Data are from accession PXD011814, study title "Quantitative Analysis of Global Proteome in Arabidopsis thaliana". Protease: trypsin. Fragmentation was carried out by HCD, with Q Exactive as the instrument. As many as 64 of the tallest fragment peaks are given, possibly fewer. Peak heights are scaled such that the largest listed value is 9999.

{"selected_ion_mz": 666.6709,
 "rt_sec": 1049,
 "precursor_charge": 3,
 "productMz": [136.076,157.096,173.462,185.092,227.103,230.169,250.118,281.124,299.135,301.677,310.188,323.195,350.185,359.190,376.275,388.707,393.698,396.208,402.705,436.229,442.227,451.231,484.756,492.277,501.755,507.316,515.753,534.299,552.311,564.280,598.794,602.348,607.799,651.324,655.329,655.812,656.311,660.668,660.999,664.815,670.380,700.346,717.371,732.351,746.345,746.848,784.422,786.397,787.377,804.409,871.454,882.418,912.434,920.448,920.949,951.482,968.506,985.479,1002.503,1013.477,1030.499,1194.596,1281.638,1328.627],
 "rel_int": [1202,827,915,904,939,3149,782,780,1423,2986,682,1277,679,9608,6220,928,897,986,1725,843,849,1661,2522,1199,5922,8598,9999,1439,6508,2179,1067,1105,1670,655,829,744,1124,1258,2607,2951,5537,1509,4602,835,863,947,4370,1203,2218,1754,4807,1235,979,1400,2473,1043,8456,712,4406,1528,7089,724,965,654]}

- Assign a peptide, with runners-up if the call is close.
  (tmt)-RTDDSPEPSNYMK(tmt) (confidence 0.99)

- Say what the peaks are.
  136.076 = Y immonium, 157.096 = SP-CO internal, 185.092 = SP internal, 227.103 = PE internal, 230.169 = intact tag, 281.124 = PSN-H2O internal, 299.135 = PSN internal, 301.677 = b3++, 350.185 = b4-H2O++, 359.190 = b4++, 376.275 = y1, 393.698 = b5-H2O++, 402.705 = b5++, 436.229 = y5++, 442.227 = b6-H2O++, 451.231 = b6++, 484.756 = y6++, 507.316 = y2, 515.753 = b7++, 564.280 = b8++, 598.794 = b9-H2O++, 602.348 = b3, 607.799 = b9++, 655.812 = b10-H2O++, 656.311 = b10-H2O++ isotope, 660.668 = p-H2O+++, 660.999 = p-NH3+++, 664.815 = b10++, 670.380 = y3, 700.346 = b4-NH3, 717.371 = b4, 746.345 = b11++, 746.848 = b11++ isotope, 784.422 = y4, 786.397 = b5-H2O, 787.377 = b5-NH3, 804.409 = b5, 871.454 = y5, 951.482 = y6-NH3, 968.506 = y6, 1002.503 = a7, 1013.477 = b7-NH3, 1030.499 = b7, 1194.596 = y8, 1281.638 = y9, 1328.627 = b10

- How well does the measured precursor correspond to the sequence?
  Calculated m/z: 666.6716; error: -1.1 ppm.

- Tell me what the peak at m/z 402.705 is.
  That peak, m/z 402.705, is b5++: the first 5 residues (RTDDS), charge 2+.

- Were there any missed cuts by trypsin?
  1 skipped, after R1.

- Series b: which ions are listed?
  b3, b4, b5, b6, b7, b8, b9, b10 and b11.